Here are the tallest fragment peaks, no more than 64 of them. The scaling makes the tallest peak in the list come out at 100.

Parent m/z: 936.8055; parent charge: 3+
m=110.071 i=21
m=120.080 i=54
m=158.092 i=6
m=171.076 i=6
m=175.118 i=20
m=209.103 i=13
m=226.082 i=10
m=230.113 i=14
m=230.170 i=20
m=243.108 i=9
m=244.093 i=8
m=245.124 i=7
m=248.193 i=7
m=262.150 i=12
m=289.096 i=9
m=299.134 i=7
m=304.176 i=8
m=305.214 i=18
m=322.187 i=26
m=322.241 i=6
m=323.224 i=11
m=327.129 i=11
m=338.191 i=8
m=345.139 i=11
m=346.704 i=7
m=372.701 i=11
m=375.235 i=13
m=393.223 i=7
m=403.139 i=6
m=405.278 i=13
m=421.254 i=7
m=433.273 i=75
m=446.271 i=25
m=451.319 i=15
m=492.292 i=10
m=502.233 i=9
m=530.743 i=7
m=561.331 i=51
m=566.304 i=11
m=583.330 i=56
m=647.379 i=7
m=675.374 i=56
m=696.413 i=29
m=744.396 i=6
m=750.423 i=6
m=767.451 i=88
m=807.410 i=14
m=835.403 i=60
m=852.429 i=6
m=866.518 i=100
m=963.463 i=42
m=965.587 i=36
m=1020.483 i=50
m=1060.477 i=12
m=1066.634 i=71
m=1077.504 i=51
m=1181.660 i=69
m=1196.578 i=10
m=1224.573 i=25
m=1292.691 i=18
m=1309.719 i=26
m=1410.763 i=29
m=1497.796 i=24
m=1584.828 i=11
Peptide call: [TMTpro]-QQNC[Carbamidomethyl]QGGFSSTQDTVVALHALSR
Confidence: confident, 99%
Not ruled out: nothing close
Modified residues: a TMTpro tag on the N-terminus and carbamidomethylation on C4; Mass error: +0.1 ppm; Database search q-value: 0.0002; Measured neutral mass: 2807.395 Da
Labelled peaks: imm. H at 110.07, imm. F at 120.08, y1-NH3 at 158.09, y1 at 175.12, internal HA at 209.10, internal TQ at 230.11, internal QN at 243.11, internal QD at 244.09, y2-NH3 at 245.12, y2 at 262.15, internal C[Carbamidomethyl]Q at 289.10, intact tag at 305.21, internal ALH at 322.19, internal TQD-H2O at 327.13, internal TQD at 345.14, y3 at 375.24, internal ALHA at 393.22, internal QNC[Carbamidomethyl] at 403.14, a1 at 405.28, internal VALH at 421.25, b1 at 433.27, y4 at 446.27, b2 at 561.33, y5-NH3 at 566.30, y5 at 583.33, a3 at 647.38, b3 at 675.37, y6 at 696.41, y7-NH3 at 750.42, y7 at 767.45, a4 at 807.41, b4 at 835.40, y8 at 866.52, b5 at 963.46, y9 at 965.59, b6 at 1020.48, b7-NH3 at 1060.48, y10 at 1066.63, b7 at 1077.50, y11 at 1181.66, a8 at 1196.58, b8 at 1224.57, y12-NH3 at 1292.69, y12 at 1309.72, y13 at 1410.76, y14 at 1497.80, y15 at 1584.83

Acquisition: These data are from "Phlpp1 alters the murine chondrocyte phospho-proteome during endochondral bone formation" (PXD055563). The sample was taken from Mus musculus. Sample conditions: material: chondrocytes; extract: total protein (unenriched); fraction: 02. Protein digestion was performed with trypsin. Spectrometer: Orbitrap Fusion Lumos.